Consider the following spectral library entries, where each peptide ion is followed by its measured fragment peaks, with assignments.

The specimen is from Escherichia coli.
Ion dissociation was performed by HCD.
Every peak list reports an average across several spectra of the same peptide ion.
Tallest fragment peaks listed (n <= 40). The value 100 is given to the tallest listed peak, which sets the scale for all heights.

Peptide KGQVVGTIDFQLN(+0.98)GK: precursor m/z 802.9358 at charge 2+
101.07 ... 44 imm(Q)
110.07 ... 80
120.08 ... 86 imm(F)
129.10 ... 100 y1-H2O+
130.09 ... 42 y1-NH3+
136.08 ... 82
143.12 ... 23
147.11 ... 73 y1+
159.09 ... 33
169.13 ... 21
171.11 ... 26
175.12 ... 69
183.11 ... 19
185.16 ... 21
186.09 ... 44
186.12 ... 47 b2+
197.13 ... 23
199.18 ... 25
200.14 ... 27
201.12 ... 27
204.13 ... 86 y2+
213.16 ... 30
214.12 ... 21
216.10 ... 27
226.12 ... 19
228.13 ... 25
252.13 ... 17
258.14 ... 21 internal VGT
276.13 ... 18
285.16 ... 23 internal GQV
297.16 ... 28 b3-NH3+
314.18 ... 26 b3+
319.16 ... 81 y3+
385.26 ... 40 a4+
413.25 ... 32 b4+
432.25 ... 36 y4+
484.32 ... 22 a5+
512.32 ... 20 b5+
810.36 ... 17
898.50 ... 27 b9+
Posterior probability: 99%

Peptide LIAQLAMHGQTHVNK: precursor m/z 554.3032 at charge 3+
110.07 ... 20 imm(H)
129.10 ... 34 y1-H2O+
147.11 ... 12 y1+
159.11 ... 31
175.12 ... 22
183.08 ... 8
186.12 ... 8
187.11 ... 27
187.14 ... 37
199.18 ... 100 a2+
200.10 ... 35 internal AQ
215.14 ... 14
227.18 ... 26 b2+
261.16 ... 29 y2+
286.18 ... 10
345.23 ... 7
360.22 ... 9 y3+
384.22 ... 10 internal AQLA
460.74 ... 9 y8++
476.29 ... 9
524.33 ... 12
545.34 ... 11
545.83 ... 20
561.78 ... 8 y10++
618.32 ... 12 y11++
673.84 ... 9 y12-NH3++
691.34 ... 12
709.36 ... 7 y6-NH3+
717.87 ... 29 y13++
733.39 ... 8
734.39 ... 10
773.38 ... 7
774.38 ... 17
783.41 ... 19 y7+
820.42 ... 16
821.42 ... 26
893.42 ... 28
920.48 ... 29 y8+
1051.51 ... 12 y9+
1122.55 ... 12 y10+
Posterior probability: 99%

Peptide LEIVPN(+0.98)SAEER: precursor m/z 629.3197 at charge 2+
89.26 ... 3
101.07 ... 2
102.06 ... 2 imm(E)
110.07 ... 3
120.08 ... 2
129.10 ... 8
136.08 ... 3
147.11 ... 2
155.08 ... 3
157.13 ... 2
169.10 ... 2
175.12 ... 9 y1+
185.13 ... 4
185.16 ... 10 internal IV-CO
197.13 ... 3 internal VP
201.12 ... 2
202.08 ... 2
213.09 ... 2 internal PN(+0.98)
213.16 ... 4 internal IV
215.14 ... 23 a2+
226.12 ... 5
229.15 ... 3
243.13 ... 100 b2+
284.12 ... 9
304.16 ... 8 y2+
328.22 ... 2 a3+
342.20 ... 3 internal EIV
356.22 ... 37 b3+
402.18 ... 19 y7++
415.22 ... 22
427.29 ... 3 a4+
455.29 ... 2 b4+
591.27 ... 27 y5+
689.28 ... 2 y6-NH3+
706.30 ... 15 y6+
785.34 ... 8 y7-H2O+
786.33 ... 5 y7-NH3+
803.35 ... 89 y7+
902.42 ... 8 y8+
1015.51 ... 9 y9+
Posterior probability: 99%

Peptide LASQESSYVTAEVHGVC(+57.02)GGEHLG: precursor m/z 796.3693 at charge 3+
129.10 ... 34
136.08 ... 64 imm(Y)
157.13 ... 95 a2+
159.08 ... 11 internal AS
175.12 ... 18
181.06 ... 23
185.13 ... 100 b2+
198.09 ... 13 internal SQ-H2O
199.07 ... 19
216.10 ... 92 internal SQ
241.08 ... 11
251.15 ... 16 internal HL
258.11 ... 19 internal QE
271.18 ... 12
272.16 ... 15 b3+
320.12 ... 19 internal SSY-H2O
326.18 ... 36 y3+
327.13 ... 14
328.11 ... 20
338.13 ... 14 internal SSY
511.73 ... 20 y10++
569.27 ... 16 y6+
661.30 ... 13 y13++
711.82 ... 35 y14++
729.30 ... 31 y7+
761.36 ... 36 y15++
828.37 ... 14 y8+
835.86 ... 16
842.89 ... 25 y16++
885.39 ... 74 y9+
929.92 ... 48 y18++
985.44 ... 17 y19-H2O++
994.44 ... 33 y19++
1022.45 ... 80 y10+
1101.99 ... 13 y21++
1121.51 ... 32 y11+
1250.56 ... 24 y12+
1321.60 ... 23 y13+
1422.64 ... 45 y14+
1521.71 ... 15 y15+
Posterior probability: 99%